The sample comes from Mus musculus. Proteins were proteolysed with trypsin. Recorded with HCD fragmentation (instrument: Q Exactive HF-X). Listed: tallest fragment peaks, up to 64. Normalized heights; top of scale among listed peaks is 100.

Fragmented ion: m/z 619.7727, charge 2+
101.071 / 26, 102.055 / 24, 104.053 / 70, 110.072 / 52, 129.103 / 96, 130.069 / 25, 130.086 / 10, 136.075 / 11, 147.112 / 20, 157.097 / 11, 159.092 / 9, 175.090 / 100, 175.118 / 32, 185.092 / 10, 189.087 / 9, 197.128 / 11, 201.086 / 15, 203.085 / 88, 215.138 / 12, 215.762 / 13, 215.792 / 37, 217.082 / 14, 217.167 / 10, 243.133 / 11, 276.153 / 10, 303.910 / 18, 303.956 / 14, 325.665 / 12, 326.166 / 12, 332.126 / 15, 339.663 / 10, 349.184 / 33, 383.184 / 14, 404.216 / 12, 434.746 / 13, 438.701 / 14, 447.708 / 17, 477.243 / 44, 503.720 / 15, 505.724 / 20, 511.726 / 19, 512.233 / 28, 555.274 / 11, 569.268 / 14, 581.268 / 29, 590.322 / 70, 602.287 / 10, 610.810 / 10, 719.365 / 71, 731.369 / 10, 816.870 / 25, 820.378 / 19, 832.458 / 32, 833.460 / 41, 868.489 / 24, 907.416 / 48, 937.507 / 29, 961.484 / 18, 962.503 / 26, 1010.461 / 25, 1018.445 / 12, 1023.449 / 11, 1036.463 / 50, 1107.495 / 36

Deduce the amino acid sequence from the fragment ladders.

The neutral mass is 1237.531 Da for the 2+ precursor at m/z 619.7727.

The y ions, taken from the C-terminus, build up from water plus a proton (19.018):
y1 147.112: +128.094 = K
y2 276.153: +129.041 = E
y3 404.216: +128.063 = Q
y? 820.378: +416.162 = a stretch of undetermined residues
y? 907.416: +87.038 = S
y? 1036.463: +129.047 = E
y? 1107.495: +71.032 = A
MH+ - last y ion: 131.04 = M

b ladder, starting at 1.007 for a proton, read from the N-terminus:
b2 203.085: +202.078 = tentatively A + M, or D + S, or T + T, order unknown
b3 332.126: +129.041 = E

Reading, N- to C-terminus: MAES[416.162 Da]QEK (unresolved stretches are given as masses).

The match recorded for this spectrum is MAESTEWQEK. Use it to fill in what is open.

Gap 416.162 -> TEW (416.170)
Its calculated mass is 1237.529 Da, and the precursor gives 1237.531.

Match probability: 99%
Peak labels: 147.112 -> y1 | 276.153 -> y2 | 404.216 -> y3 | 820.378 -> y6 | 907.416 -> y7 | 1036.463 -> y8 | 1107.495 -> y9 | 203.085 -> b2 | 332.126 -> b3 | 129.103 -> y1-H2O | 130.086 -> y1-NH3 | 1018.445 -> y8-H2O | 175.090 -> a2 | 101.071 -> immonium Q | 102.055 -> immonium E | 104.053 -> immonium M | 159.092 -> immonium W